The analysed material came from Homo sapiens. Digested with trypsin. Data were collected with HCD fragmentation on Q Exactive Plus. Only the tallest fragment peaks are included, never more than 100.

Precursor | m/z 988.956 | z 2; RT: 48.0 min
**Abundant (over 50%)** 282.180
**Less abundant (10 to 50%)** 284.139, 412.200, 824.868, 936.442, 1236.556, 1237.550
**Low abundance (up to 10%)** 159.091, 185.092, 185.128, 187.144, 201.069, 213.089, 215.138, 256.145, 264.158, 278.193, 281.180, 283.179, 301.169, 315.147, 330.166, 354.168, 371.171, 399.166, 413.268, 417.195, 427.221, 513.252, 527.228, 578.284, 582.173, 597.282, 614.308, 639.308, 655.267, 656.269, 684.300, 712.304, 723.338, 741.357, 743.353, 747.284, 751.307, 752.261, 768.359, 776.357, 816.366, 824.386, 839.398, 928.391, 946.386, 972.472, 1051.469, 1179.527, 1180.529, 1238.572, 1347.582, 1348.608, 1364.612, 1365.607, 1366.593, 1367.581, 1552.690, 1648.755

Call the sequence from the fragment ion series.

Precursor m/z = 988.956, charge = 2+, neutral mass = 1975.897 Da.

y series | from C-terminus | start H2O + H+ (19.018):
y1 185.128: +166.110 = R(+10.01)
y2 282.180: +97.052 = P
y 639.308: +357.128 = unidentified residues
y 768.359: +129.051 = E
y 839.398: +71.039 = A
y 936.442: +97.044 = P
y 1051.469: +115.027 = D
y 1179.527: +128.058 = Q
y 1236.556: +57.029 = G
y 1364.612: +128.056 = Q
Last y -> MH+ (whole peptide): 612.29 = unidentified residues

b fragments, read from the N-terminus, starting with one proton (1.007):
b2 215.138: +214.131 = a gap that could be L/I + T
b3 330.166: +115.028 = D
b4 427.221: +97.055 = P
b6 741.357: +314.136 = a gap that could be Q + W

Joining the ladders at b 427.221 and y 1364.612: 186.08 = W

Combined: (214.131 Da)DPWQGQDPAE(357.128 Da)PR(+10). These steps give only the mass of each gap.

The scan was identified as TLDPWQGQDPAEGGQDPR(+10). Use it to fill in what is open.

- TL: calculated 214.132, observed 214.131
- GGQD: calculated 357.128, observed 357.128
Peptide mass: 1975.890 Da (calculated).

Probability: 0.99
Peaks accounted for: [(159.091, "Imm-W"), (185.092, "internal DP-28"), (185.128, "y1"), (187.144, "a2"), (213.089, "internal DP"), (215.138, "b2"), (256.145, "internal PW-28"), (282.180, "y2"), (284.139, "internal PW"), (315.147, "internal WQ"), (330.166, "b3"), (399.166, "internal DPW"), (412.200, "internal PWQ"), (427.221, "b4"), (527.228, "internal DPWQ"), (597.282, "internal PWQGQ"), (639.308, "y6"), (712.304, "internal PWQGQD"), (723.338, "b6-18"), (741.357, "b6"), (768.359, "y7"), (839.398, "y8"), (936.442, "y9"), (1051.469, "y10"), (1179.527, "y11"), (1236.556, "y12"), (1347.582, "y13-17"), (1364.612, "y13")]